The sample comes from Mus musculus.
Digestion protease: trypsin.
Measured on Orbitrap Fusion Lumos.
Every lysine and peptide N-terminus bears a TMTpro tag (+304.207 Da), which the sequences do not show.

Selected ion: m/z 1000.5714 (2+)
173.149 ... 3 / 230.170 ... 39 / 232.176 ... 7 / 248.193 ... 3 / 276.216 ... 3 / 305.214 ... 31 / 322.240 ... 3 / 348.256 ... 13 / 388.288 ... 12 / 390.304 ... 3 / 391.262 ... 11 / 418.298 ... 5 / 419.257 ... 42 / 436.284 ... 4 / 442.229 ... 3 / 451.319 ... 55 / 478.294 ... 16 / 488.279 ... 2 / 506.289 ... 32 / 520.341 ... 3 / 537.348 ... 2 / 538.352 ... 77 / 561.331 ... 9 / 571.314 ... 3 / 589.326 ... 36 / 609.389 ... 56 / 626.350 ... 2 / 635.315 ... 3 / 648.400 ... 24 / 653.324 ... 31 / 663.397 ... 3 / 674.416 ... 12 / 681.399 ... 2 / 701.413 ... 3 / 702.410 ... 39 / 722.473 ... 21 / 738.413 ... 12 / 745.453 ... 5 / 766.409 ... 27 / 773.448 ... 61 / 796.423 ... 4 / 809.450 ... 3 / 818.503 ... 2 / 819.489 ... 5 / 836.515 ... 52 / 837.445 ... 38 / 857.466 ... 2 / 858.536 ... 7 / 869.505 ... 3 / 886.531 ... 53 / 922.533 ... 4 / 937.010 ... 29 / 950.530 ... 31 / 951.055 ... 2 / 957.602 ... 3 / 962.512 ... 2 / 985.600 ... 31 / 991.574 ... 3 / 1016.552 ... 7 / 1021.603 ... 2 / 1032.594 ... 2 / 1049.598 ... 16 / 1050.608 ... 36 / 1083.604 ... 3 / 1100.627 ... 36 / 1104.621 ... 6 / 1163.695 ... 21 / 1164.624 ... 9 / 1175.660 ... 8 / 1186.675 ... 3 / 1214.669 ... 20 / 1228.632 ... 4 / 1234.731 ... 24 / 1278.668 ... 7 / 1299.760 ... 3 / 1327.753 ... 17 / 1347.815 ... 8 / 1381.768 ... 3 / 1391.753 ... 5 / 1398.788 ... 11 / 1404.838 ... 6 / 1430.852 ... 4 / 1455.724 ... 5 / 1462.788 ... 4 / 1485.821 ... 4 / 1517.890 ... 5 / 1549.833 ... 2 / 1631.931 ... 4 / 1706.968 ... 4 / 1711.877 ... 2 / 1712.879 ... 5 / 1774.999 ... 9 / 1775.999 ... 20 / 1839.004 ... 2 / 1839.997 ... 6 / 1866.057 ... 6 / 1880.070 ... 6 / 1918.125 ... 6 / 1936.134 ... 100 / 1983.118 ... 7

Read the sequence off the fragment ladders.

The precursor at m/z 1000.5714 with charge 2+ has a neutral mass of 1999.128 Da.

The y ladder begins at 19.018 (water plus a proton) and is read from the C-terminus:
y1 451.319: +432.301 = K(+304.21)
y2 538.352: +87.033 = S
y3 609.389: +71.037 = A
y4 722.473: +113.084 = L/I
y5 836.515: +114.042 = N
y7 1050.608: +214.093 = a gap (could be D + V, in either order)
y8 1163.695: +113.087 = L/I
y9 1234.731: +71.036 = A
y10 1347.815: +113.084 = L/I
What remains between the final y ion and the whole peptide (MH+)? 652.32 = an unread stretch

Take a proton (1.007) as the start and read the b series from the N-terminus:
b1 419.257: +418.250 = N with the terminal +304.21
b2 506.289: +87.032 = S
b3 653.324: +147.035 = M(+15.99)
b4 766.409: +113.085 = L/I
b5 837.445: +71.036 = A
b6 950.530: +113.085 = L/I
b7 1049.598: +99.068 = V
b8 1164.624: +115.026 = D
b9 1278.668: +114.044 = N
b10 1391.753: +113.085 = L/I
b11 1462.788: +71.035 = A
b12 1549.833: +87.045 = S
From the last b ion to the whole peptide (MH+, less water): 432.29 = K(+304.21)

For the matched peptide, NSM[Oxidation]IALVDNLASK, the calculated mass is 1999.127 Da. The masses do not tell L from I, so that choice is not read from the ladders.

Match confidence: almost certain, 99%
Annotated peaks: 305.214 (cleaved tag); 391.262 (a1); 419.257 (b1); 442.229 (internal LVDN); 451.319 (y1); 478.294 (a2); 488.279 (b2-18); 506.289 (b2); 520.341 (y2-18); 538.352 (y2); 589.326 (b3-64); 609.389 (y3); 635.315 (b3-18); 653.324 (b3); 674.416 (y10^2+); 702.410 (b4-64); 722.473 (y4); 738.413 (a4); 766.409 (b4); 773.448 (b5-64); 809.450 (a5); 818.503 (y5-18); 819.489 (y5-17); 836.515 (y5); 837.445 (b5); 886.531 (b6-64); 922.533 (a6); 950.530 (b6); 985.600 (b7-64); 1021.603 (a7); 1032.594 (y7-18); 1049.598 (b7); 1050.608 (y7); 1100.627 (b8-64); 1163.695 (y8); 1164.624 (b8); 1214.669 (b9-64); 1234.731 (y9); 1278.668 (b9); 1327.753 (b10-64); 1347.815 (y10); 1391.753 (b10); 1398.788 (b11-64); 1430.852 (y11-64); 1462.788 (b11); 1485.821 (b12-64); 1517.890 (y12-64); 1549.833 (b12)